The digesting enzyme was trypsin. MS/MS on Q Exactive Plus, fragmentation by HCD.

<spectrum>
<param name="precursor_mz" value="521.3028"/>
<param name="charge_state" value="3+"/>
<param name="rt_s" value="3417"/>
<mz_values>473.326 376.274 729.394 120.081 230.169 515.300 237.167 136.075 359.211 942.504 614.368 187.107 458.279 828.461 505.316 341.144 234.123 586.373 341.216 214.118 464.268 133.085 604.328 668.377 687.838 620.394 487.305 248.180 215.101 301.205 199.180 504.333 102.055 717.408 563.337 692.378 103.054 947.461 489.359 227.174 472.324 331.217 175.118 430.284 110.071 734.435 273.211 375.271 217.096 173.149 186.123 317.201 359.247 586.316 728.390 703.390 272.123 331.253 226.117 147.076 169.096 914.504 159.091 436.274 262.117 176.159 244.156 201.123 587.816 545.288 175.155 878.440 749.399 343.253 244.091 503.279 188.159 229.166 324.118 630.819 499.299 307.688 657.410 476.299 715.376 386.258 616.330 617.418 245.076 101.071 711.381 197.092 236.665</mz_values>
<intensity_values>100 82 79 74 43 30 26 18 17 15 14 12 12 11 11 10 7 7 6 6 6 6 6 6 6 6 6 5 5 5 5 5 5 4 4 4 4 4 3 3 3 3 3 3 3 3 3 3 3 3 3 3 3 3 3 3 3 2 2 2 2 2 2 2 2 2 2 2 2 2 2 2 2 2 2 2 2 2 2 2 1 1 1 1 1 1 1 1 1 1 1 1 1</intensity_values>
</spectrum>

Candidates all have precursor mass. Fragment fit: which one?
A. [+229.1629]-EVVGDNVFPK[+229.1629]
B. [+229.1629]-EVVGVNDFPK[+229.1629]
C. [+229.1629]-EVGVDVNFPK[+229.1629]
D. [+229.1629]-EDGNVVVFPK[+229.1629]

C, peptide [+229.1629]-EVGVDVNFPK[+229.1629].

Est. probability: 99%
Marked peaks: imm E = 102.06; imm F = 120.08; int VN-CO = 186.12; int VD-CO = 187.11; int VN = 214.12; int VD = 215.10; intact tag = 230.17; int NF-CO = 234.12; y2++ = 237.17; int NF = 262.12; int GVD = 272.12; a1 = 331.22; b1 = 359.21; y1-NH3 = 359.25; y1 = 376.27; a2 = 430.28; b2 = 458.28; y2 = 473.33; a3 = 487.31; b3 = 515.30; a4 = 586.37; b4 = 614.37; y3 = 620.39; b5-H2O = 711.38; y4-NH3 = 717.41; b5 = 729.39; y4 = 734.44; b6 = 828.46; a7 = 914.50; b7 = 942.50